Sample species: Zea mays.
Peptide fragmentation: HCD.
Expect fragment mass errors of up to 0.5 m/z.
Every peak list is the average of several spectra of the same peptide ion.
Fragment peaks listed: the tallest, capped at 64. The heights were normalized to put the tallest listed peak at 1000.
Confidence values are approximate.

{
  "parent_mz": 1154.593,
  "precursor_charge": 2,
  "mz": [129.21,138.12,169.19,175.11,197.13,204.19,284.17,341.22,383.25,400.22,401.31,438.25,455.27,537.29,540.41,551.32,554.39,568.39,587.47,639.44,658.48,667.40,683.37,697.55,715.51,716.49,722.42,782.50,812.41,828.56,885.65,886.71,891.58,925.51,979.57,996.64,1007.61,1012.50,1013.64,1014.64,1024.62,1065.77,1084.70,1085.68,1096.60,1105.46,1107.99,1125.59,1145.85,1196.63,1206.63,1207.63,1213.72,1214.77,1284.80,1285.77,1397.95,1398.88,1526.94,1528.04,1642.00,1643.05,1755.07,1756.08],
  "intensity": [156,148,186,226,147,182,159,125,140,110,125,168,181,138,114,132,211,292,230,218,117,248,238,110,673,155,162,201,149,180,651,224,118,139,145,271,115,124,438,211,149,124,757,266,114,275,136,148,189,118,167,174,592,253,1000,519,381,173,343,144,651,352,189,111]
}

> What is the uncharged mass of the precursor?
First m/z − 1.00728, then × 2: 2307.171 Da.

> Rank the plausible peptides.
#1 VPADGNIDELAEAQGIGAGELLR [high, 99%]

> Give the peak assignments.
a_2+ (169.19), y_1+ (175.11), b_2+ (197.13), b_4+ (383.25), y_3+ (401.31), b_6-NH3+ (537.29), b_6+ (554.39), y_5+ (587.47), a_7+ (639.44), y_6+ (658.48), b_7+ (667.40), y_7-H2O+ (697.55), y_7+ (715.51), y_7+ iso1 (716.49), b_8+ (782.50), y_8+ (828.56), y_9+ (885.65), y_9+ iso1 (886.71), a_10+ or y_10-NH3+ (996.64), b_10-NH3+ (1007.61), y_10+ (1013.64), y_10+ iso1 (1014.64), b_10+ (1024.62), y_11+ (1084.70), y_11+ iso1 (1085.68), y_22++ (1105.46), p-H2O++ (1145.85), b_12-H2O+ (1206.63), b_12-NH3+ (1207.63), y_12+ (1213.72), y_12+ iso1 (1214.77), y_13+ (1284.80), y_13+ iso1 (1285.77), y_14+ (1397.95), y_14+ iso1 (1398.88), y_15+ (1526.94), y_15+ iso1 (1528.04), y_16+ (1642.00), y_16+ iso1 (1643.05), y_17+ (1755.07), y_17+ iso1 (1756.08)

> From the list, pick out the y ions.
y1, y3, y5, y6, y7, y8, y9, y10, y11, y12, y13, y14, y15, y16, y17 and y22.

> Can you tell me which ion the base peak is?
The ion observed at m/z 1284.80 is y_13+. It represents the last 13 residues (AEAQGIGAGELLR), charge 1+.